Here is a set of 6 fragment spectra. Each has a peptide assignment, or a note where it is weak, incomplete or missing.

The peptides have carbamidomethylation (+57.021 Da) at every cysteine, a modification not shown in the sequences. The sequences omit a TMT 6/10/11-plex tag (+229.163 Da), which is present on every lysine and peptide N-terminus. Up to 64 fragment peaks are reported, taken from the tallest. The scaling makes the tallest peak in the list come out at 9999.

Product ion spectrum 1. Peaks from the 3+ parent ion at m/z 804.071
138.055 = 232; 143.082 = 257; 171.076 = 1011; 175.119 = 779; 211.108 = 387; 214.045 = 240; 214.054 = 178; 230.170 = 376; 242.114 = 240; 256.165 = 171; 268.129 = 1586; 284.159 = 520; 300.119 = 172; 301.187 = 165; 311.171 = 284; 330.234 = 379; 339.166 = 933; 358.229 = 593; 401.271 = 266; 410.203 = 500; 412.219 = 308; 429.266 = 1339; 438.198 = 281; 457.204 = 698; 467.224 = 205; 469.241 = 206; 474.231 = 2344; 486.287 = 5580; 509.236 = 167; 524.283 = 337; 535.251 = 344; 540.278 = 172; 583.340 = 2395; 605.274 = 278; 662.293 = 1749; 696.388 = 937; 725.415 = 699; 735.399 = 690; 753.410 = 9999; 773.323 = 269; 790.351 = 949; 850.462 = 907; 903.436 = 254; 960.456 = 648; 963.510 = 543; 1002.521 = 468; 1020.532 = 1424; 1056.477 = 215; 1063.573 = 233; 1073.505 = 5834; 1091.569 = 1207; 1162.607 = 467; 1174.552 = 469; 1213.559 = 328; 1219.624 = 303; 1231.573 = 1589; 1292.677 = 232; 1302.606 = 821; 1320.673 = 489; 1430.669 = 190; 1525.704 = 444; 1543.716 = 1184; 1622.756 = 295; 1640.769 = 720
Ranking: unassigned
Observed mass: 2409.191 Da

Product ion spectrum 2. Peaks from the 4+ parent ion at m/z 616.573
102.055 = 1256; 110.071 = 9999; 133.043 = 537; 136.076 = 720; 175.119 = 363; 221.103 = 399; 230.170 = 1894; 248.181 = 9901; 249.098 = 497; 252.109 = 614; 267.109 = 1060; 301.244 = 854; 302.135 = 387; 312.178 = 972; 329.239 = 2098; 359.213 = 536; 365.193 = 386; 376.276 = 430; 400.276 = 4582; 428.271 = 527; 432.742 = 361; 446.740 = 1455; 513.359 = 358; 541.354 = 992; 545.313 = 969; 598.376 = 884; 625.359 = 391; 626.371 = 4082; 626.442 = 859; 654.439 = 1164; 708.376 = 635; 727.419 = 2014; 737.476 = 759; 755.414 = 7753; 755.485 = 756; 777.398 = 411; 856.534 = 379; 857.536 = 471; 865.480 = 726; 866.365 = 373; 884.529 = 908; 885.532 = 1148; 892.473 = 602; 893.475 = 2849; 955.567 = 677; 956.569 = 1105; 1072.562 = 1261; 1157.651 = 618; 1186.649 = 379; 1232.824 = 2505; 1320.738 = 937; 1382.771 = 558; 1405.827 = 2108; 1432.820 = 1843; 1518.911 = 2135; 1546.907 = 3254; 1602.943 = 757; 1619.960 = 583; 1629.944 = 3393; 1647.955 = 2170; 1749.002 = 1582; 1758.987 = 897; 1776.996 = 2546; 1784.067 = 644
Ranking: unassigned
Observed mass: 2462.263 Da

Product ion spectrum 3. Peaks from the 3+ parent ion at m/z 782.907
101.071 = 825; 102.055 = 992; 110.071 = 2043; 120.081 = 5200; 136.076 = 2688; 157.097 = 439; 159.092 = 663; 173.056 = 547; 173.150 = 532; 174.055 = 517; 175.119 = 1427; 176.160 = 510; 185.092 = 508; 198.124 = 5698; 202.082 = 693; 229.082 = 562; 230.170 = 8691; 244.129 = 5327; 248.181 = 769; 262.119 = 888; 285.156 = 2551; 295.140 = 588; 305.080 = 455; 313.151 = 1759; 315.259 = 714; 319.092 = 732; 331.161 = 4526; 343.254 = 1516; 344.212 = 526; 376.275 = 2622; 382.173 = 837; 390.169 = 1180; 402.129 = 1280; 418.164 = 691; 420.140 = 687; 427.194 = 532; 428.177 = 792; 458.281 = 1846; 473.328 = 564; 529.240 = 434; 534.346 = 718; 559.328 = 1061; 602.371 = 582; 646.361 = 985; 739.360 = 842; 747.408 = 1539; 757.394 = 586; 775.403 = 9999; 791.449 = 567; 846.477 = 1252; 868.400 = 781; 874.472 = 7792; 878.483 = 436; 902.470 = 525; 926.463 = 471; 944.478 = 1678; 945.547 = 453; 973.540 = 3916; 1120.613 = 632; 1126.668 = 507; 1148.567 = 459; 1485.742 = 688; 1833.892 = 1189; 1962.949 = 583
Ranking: no confident match
Observed mass: 2345.699 Da

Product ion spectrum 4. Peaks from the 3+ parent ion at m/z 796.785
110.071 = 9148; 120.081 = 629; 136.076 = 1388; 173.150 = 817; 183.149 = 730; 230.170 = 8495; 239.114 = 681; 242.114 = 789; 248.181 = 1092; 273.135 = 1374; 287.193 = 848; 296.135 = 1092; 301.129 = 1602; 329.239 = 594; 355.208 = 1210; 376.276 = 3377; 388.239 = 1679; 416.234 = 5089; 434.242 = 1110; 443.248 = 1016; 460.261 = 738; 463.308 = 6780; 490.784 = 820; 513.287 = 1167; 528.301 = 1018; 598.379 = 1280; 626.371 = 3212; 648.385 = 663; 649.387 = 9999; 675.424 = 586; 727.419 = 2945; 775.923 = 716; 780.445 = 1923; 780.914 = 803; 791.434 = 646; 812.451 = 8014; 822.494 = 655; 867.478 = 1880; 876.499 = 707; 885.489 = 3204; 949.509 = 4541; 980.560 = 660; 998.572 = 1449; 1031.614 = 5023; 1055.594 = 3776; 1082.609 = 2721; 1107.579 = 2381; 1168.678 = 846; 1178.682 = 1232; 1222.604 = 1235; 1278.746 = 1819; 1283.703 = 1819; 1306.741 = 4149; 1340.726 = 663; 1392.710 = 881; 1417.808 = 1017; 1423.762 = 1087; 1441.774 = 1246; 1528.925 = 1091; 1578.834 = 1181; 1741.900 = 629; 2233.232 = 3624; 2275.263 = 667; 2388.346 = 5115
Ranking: unidentified
Observed mass: 2387.333 Da

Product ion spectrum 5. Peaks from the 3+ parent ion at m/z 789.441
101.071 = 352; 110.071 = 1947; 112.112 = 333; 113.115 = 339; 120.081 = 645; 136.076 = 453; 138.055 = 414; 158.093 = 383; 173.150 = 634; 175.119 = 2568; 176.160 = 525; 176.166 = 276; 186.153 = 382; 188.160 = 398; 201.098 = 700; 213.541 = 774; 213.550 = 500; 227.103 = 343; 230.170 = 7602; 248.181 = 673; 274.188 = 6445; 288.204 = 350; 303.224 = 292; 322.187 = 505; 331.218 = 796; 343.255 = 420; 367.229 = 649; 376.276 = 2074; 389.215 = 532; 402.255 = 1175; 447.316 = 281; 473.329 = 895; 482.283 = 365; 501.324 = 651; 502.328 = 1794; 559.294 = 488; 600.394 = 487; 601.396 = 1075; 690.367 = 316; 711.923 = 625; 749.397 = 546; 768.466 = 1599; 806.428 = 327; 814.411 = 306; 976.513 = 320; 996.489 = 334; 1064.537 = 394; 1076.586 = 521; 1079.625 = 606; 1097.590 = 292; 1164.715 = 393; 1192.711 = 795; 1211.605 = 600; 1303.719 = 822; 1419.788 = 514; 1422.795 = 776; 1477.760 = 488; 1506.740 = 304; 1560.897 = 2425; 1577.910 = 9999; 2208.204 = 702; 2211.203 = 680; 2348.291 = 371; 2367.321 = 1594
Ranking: unknown
Observed mass: 2365.301 Da

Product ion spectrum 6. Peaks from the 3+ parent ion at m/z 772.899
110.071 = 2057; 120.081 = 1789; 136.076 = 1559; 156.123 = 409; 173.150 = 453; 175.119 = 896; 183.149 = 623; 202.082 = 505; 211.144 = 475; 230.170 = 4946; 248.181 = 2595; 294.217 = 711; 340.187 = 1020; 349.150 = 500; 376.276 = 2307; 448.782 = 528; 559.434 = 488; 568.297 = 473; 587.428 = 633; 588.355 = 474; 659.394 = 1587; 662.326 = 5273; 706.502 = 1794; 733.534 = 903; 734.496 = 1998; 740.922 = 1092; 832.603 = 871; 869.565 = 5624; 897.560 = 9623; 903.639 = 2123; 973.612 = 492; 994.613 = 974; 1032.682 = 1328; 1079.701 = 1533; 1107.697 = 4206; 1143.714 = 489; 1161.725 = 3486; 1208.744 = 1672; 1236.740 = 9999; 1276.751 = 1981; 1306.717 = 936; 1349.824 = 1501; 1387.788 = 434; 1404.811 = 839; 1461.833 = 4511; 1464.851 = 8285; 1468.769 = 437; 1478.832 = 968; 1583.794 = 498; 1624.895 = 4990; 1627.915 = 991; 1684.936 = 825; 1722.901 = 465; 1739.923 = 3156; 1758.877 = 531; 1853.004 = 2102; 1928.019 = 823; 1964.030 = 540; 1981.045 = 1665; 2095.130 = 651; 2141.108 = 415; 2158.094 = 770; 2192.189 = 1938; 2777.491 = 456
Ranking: no confident match
Observed mass: 2315.675 Da

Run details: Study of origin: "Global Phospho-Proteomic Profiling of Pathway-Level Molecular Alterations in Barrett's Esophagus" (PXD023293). Species of origin: Homo sapiens. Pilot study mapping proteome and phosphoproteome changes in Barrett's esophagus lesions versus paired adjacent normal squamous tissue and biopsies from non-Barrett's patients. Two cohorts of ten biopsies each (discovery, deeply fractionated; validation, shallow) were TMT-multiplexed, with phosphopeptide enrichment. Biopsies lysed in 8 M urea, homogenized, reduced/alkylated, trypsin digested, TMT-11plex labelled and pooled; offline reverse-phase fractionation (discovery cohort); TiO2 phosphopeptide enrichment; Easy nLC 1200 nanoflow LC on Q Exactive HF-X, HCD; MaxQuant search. The digesting enzyme was trypsin. The experiment used Q Exactive HF-X as its mass spectrometer. Fragment peaks have been charge-reduced to 1+ wherever their charge could be determined.